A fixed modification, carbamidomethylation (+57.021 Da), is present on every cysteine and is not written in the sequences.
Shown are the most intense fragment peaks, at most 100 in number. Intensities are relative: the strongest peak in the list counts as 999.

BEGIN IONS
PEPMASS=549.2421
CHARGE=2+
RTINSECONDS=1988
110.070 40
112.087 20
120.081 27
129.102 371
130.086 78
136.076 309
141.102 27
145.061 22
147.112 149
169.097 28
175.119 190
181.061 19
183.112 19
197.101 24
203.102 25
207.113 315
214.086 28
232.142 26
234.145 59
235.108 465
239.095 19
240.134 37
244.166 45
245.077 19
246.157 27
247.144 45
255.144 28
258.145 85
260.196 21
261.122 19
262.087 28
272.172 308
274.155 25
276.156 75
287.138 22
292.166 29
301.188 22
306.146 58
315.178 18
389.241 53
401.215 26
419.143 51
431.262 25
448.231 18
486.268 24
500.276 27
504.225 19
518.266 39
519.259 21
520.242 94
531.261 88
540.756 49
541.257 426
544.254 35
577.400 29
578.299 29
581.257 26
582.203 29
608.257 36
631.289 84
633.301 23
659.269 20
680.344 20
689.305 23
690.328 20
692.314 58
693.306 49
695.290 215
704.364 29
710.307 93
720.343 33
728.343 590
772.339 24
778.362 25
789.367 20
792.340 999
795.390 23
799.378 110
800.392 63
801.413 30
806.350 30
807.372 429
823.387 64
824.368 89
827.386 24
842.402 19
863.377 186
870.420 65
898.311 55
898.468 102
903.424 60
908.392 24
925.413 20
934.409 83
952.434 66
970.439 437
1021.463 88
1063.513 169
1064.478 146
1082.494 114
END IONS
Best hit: YAAPSCM[Oxidation]GPK (near certain)
Modifications: oxidation on M7; Molecular formula: C46H72N12O15S2; Precursor error: +1.4 ppm; Matched intensity: 47%; Cleavages seen: 9 of 9; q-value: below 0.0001; Source protein: Uncharacterized protein (g.16211, A0A1B6GUT6); Protein positions: 55-64
Fragment ions: y7 792.340; y7-CH4SO 728.343; b2 235.108; y1-H2O 129.102; a2 207.113; imm. Y 136.076; y6 695.290; y8 863.377; y1 147.112; y8-CH4SO 799.378; y6-CH4SO 631.289; y9 934.409; y1-NH3 130.086; y9-CH4SO 870.420; b3 306.146; y2 244.166; internal AAP 240.134; y5 608.257; y5-CH4SO 544.254; y3 301.188; y4 448.231
Likely co-fragmented peptide: KYSSDEIEK (2+), giving y2 276.156; b2 292.166; y3 389.241; b5 581.257; y6 720.343; y7 807.372; b7 823.387; b8 952.434; y8 970.439

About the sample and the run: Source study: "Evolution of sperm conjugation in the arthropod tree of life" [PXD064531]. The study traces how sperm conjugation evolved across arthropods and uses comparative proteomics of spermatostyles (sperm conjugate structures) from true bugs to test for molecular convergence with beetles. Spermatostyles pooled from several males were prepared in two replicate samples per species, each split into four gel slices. Cleavage enzyme: trypsin. The instrument in this experiment was Orbitrap Fusion Lumos.